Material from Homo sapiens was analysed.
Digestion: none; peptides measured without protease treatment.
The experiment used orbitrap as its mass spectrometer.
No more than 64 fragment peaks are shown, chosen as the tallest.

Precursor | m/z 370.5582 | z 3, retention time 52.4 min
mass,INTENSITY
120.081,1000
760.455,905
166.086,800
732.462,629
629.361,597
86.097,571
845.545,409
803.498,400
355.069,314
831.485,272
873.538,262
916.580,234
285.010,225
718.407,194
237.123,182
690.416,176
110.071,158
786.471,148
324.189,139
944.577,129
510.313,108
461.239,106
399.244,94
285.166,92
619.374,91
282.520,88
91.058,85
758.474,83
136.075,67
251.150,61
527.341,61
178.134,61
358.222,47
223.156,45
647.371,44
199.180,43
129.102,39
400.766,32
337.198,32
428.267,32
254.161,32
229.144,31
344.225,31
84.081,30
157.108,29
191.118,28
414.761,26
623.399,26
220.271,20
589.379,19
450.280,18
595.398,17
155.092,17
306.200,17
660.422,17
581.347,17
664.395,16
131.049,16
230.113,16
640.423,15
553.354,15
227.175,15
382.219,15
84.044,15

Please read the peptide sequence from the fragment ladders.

The precursor m/z of 370.5582 at charge 3+ translates to a neutral mass of 1108.653 Da.

b ladder from the N-terminus, baseline proton = 1.007:
b2 285.166: +284.159 = a gap that may be Q + R (this step gives no order)
b3 382.219: +97.053 = P
b4 510.313: +128.094 = K
b5 647.371: +137.058 = H
b6 760.455: +113.084 = L/I
b7 873.538: +113.083 = L/I
b8 944.577: +71.039 = A
Interval from the last b ion to the full peptide (MH+ less H2O): 147.07 = F

Partial sequence: {284.159}PKHLLAF. Leu and Ile weigh the same, so both are written L.

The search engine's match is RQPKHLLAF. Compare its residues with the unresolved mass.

284.159 Da is RQ, whose residues add up to 284.160.
Peptide mass: 1108.651 Da (calculated).

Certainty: confident, 99%
Interpreted peaks: {"166.086": "y1", "237.123": "y2", "285.166": "b2", "382.219": "b3", "510.313": "b4", "647.371": "b5", "324.189": "b5++", "760.455": "b6", "873.538": "b7", "944.577": "b8", "629.361": "b5-H2O", "428.267": "b7-H2O++", "619.374": "a5", "732.462": "a6", "845.545": "a7", "916.580": "a8", "199.180": "internal LL-CO", "223.156": "internal HL-CO", "227.175": "internal LL", "251.150": "internal HL", "589.379": "internal PKHLL", "660.422": "internal PKHLLA", "84.044": "Imm-Q-NH3", "84.081": "Imm-K-NH3", "86.097": "Imm-L/I", "110.071": "Imm-H", "120.081": "Imm-F"}